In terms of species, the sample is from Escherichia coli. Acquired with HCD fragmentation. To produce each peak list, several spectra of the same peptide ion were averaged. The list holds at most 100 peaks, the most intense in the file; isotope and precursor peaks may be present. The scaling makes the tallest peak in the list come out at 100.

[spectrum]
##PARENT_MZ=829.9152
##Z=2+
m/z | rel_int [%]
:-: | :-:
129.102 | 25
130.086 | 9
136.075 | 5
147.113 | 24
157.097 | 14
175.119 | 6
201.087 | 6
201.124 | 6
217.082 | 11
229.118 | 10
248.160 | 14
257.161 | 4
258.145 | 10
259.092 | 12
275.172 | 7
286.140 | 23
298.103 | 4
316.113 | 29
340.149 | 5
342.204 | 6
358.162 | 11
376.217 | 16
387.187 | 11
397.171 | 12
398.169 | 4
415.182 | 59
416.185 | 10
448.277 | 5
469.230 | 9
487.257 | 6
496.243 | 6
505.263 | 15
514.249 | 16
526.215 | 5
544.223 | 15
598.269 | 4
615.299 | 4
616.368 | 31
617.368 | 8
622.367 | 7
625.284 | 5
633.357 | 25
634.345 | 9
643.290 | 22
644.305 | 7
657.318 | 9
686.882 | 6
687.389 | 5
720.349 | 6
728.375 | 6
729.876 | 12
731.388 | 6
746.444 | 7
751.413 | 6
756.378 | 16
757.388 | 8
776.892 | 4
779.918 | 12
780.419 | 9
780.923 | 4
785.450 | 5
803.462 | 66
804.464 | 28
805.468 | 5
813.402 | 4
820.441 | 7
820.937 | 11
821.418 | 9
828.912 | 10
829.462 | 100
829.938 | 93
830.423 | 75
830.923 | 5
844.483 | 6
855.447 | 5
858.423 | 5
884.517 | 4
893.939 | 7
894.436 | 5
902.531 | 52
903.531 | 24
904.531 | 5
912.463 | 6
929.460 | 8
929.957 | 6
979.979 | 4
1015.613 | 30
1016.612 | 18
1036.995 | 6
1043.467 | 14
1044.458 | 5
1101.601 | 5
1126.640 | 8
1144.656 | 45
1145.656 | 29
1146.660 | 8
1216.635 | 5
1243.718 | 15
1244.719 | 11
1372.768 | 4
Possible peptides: {"AEGNADEKLDPASLTK": "99%"}
Modified residues: none | Chemical formula: C69H115N19O28 | Monoisotopic mass: 1657.8159 Da | Backbone bonds with an ion: 9 of 15 | Protein match: D-alanyl-D-alanine carboxypeptidase DacC (dacC, P08506) | Residues: 54-69 | Order taken from the database: A1-E2, G3-A5, E7-K8, P11-A12, S13-L14
Fragment annotation: y1-H2O+ at 129.102 | y1-NH3+ at 130.086 | y1+ at 147.113 | b2+ at 201.087 | y2+ at 248.160 | y4+ at 448.277 | y6+ at 616.368 | y6+ 13C at 617.368 | y14++ at 729.876 | y7+ at 731.388 | prec-NH3++ at 821.418 | y8+ at 844.483 | b10+ at 1043.467 | b10+ 13C at 1044.458 | y10+ at 1101.601 | y11+ at 1216.635